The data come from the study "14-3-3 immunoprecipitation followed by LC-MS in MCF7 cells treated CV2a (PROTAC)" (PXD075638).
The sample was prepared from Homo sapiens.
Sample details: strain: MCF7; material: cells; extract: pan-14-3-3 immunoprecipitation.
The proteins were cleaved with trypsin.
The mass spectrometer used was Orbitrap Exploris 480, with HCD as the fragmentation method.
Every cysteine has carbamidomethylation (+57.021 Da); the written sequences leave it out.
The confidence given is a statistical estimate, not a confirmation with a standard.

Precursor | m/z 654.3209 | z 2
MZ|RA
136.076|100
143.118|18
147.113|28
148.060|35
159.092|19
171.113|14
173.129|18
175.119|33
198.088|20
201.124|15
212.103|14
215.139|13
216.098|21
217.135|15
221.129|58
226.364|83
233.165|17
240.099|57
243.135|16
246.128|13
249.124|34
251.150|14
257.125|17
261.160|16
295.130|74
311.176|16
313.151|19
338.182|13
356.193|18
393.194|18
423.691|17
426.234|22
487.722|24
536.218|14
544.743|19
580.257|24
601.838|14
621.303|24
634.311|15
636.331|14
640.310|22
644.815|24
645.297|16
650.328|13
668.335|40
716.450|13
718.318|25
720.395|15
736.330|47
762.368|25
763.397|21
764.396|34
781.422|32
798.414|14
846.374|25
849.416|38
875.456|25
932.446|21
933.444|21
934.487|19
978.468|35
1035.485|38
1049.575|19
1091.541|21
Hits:
- QQVPTNLMTFE (firm, 99%)
Modified residues: none | Calculated mass: 1306.6227 Da | Backbone bonds with an ion: 6 of 10 | Source protein: Ras-specific guanine nucleotide-releasing factor RalGPS2 (RALGPS2, Q86X27) | Neutral mass: 1306.627 Da | Stretches of unproven order: P4-N6, M8-T9
Marked peaks: {"295.130": "y2+", "240.099": "b2-NH3+", "736.330": "y6-H2O+", "668.335": "b6+", "148.060": "y1+", "764.396": "b7-NH3+", "781.422": "b7+", "426.234": "internal-QVPT", "640.310": "y5+", "313.151": "internal-PTN", "356.193": "b3+", "257.125": "b2+", "338.182": "b3-H2O+", "650.328": "b6-H2O+"}